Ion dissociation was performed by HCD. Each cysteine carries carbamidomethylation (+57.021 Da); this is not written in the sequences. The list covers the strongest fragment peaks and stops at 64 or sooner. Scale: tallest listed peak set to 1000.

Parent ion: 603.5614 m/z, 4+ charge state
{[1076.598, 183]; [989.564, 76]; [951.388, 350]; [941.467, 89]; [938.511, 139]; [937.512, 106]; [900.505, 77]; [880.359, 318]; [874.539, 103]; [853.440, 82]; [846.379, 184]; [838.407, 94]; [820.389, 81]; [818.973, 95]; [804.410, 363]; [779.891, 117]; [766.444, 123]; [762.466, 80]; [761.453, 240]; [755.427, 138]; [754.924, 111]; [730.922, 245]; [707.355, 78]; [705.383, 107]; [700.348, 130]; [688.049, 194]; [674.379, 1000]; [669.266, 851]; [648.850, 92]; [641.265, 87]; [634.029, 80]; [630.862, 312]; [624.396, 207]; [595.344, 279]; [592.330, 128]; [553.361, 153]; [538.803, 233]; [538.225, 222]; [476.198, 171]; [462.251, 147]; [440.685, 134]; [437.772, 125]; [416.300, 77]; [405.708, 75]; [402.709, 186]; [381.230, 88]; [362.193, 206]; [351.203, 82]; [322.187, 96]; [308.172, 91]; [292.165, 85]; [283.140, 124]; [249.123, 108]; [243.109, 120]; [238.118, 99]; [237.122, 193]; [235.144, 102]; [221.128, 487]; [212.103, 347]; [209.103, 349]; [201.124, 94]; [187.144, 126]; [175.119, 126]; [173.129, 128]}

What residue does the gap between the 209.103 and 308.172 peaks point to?
The gap equals 99.069 and corresponds to valine (V), which has a residue mass of 99.068.

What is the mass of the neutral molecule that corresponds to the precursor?
That works out to 2410.216 Da: (m/z − 1.00728) × 4.

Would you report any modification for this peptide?
None to report.

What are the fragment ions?
175.119  y1
416.300  y3
553.361  y4
624.396  y5
761.453  y6
381.230  y6++
874.539  y7
437.772  y7++
989.564  y8
1076.598  y9
538.803  y9++
595.344  y10++
630.862  y11++
674.379  y12++
730.922  y13++
766.444  y14++
937.512  y17++
209.103  b2
308.172  b3
212.103  b4++
538.225  b5
669.266  b6
880.359  b8
440.685  b8++
476.198  b9++
804.410  p+++
173.129  LS-CO internal
201.124  LS internal
283.140  PNA internal
322.187  LHA internal

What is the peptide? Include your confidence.
AHVDDMPNALSALSDLHAHKLR - confident

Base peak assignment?
Peak at m/z 674.379, assigned y12++: the last 12 residues (SALSDLHAHKLR), charge 2+.